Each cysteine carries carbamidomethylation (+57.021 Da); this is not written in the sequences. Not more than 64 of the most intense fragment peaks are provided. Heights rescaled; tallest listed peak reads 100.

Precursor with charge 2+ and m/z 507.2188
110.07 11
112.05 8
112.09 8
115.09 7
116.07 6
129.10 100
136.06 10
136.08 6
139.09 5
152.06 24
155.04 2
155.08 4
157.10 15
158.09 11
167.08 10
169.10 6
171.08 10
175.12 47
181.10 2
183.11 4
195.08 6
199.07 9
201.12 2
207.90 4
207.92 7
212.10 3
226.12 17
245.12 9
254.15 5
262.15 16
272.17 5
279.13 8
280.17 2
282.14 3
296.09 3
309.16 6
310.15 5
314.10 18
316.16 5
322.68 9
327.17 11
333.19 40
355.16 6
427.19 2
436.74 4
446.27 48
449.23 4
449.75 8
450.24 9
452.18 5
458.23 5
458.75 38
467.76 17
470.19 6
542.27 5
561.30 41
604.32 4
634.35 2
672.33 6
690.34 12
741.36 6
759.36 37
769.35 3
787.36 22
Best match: GVS[Phospho]EDIASR (almost certain)
PTMs: phosphorylation on S3; Elemental formula: C37H65N12O19P; Mass error: +0.4 ppm; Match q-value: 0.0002; Measured neutral mass: 1012.423 Da; Residues the ladder does not order: G1-V2
Annotation:
175.12	y1
262.15	y2
333.19	y3
446.27	y4
561.30	y5
690.34	y6
157.10	b2
158.09	y1-NH3
245.12	y2-NH3
316.16	y3-NH3
672.33	y6-H2O
759.36	y7-H3PO4
139.09	b2-H2O
226.12	b3-H3PO4
355.16	b4-H3PO4
470.19	b5-H3PO4
129.10	a2
458.23	prec-H3PO4++
112.09	imm(R-NH3)

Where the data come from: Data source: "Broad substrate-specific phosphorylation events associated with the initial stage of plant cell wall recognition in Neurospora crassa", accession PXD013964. The sample is from Neurospora crassa. Enzyme used for proteolysis: trypsin. Instrument of acquisition: Q Exactive.